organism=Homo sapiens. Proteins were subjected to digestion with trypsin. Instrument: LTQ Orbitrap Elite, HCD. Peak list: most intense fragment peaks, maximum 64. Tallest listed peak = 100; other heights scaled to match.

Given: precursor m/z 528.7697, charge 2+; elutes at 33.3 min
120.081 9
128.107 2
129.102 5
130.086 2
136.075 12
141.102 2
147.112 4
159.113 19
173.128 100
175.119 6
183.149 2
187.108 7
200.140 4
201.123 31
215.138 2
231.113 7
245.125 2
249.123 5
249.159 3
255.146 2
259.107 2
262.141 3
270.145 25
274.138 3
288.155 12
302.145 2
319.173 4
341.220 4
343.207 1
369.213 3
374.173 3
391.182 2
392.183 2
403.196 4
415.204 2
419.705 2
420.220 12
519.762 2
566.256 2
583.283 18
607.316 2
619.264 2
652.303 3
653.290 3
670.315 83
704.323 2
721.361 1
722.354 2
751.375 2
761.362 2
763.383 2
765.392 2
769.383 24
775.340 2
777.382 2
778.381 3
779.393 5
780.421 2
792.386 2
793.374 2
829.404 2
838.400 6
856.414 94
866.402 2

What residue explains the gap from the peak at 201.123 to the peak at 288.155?
Delta = 87.032; match: serine (S) (residue mass 87.032).

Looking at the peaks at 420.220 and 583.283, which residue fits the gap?
The spacing of 163.063 matches tyrosine (Y), whose residue mass is 163.063.

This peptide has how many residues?
The peptide is 10 residues long.

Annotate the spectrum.
immonium Y	136.08
SV-CO internal	159.11
a2+	173.13
y1+	175.12
SV internal	187.11
b2+	201.12
y2-NH3+	245.13
b3-H2O+	270.15
SVS internal	274.14
b3+	288.16
y3-NH3+	302.15
y3+	319.17
b4-H2O+	369.21
y4-NH3+	403.20
y8-H2O++	419.71
y4+	420.22
p-H2O++	519.76
y5-NH3+	566.26
y5+	583.28
y6-H2O+	652.30
y6-NH3+	653.29
y6+	670.32
y7-H2O+	751.38
y7+	769.38
b8-H2O+	777.38
y8-H2O+	838.40
y8+	856.41

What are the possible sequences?
SLSVSYTGSR
Probability correct: 0.99
Other contenders: none in contention

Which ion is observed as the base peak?
m/z 173.128, ion a2+, the first 2 residues (SL), charge 1+, minus CO.